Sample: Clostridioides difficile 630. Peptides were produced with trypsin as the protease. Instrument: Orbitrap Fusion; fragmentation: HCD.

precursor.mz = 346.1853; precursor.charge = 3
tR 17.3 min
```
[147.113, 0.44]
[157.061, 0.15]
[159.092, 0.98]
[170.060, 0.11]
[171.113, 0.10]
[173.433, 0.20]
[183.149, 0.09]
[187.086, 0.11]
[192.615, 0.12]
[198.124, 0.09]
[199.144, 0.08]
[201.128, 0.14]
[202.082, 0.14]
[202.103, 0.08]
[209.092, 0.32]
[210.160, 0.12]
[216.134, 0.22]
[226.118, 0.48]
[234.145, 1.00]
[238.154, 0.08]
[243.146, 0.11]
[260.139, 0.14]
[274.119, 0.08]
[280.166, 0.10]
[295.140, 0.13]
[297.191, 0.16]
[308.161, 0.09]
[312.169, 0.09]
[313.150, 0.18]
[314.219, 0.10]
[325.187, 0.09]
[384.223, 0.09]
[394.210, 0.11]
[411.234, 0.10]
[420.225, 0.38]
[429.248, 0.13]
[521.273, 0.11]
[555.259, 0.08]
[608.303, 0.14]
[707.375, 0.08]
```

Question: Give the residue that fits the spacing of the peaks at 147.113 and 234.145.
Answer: They sit 87.032 apart, and that matches serine (S) (residue mass 87.032).

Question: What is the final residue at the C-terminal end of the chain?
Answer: Lysine [K].

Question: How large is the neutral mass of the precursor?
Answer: Taking the proton mass 1.00728 off the m/z and then multiplying by 3 gives 1035.534 Da.

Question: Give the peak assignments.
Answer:
y1 +K	147.113
y2 +S	234.145
y3 +W	420.225
y4 +T	521.273
y5 +S	608.303
y6 +V	707.375
b2 +SN	202.082
b4 +KV	429.248
y2-18	216.134
y3-17^2+	202.103
b3-18	312.169
b3-17	313.150
b4-18	411.234
int. NK	243.146
int. WS	274.119
imm. W	159.092

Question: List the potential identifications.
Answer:
#1 SNKVSTWSK: confident

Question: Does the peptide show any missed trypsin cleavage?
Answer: Yes, 1; the enzyme did not cut after K3.

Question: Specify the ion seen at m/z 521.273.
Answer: Identity of m/z 521.273: y4 - the last 4 residues (TWSK), charge 1+.

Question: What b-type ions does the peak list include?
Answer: b2 and b4.

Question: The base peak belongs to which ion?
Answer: The ion y2 gives the peak at m/z 234.145; it corresponds to the last 2 residues (SK), charge 1+.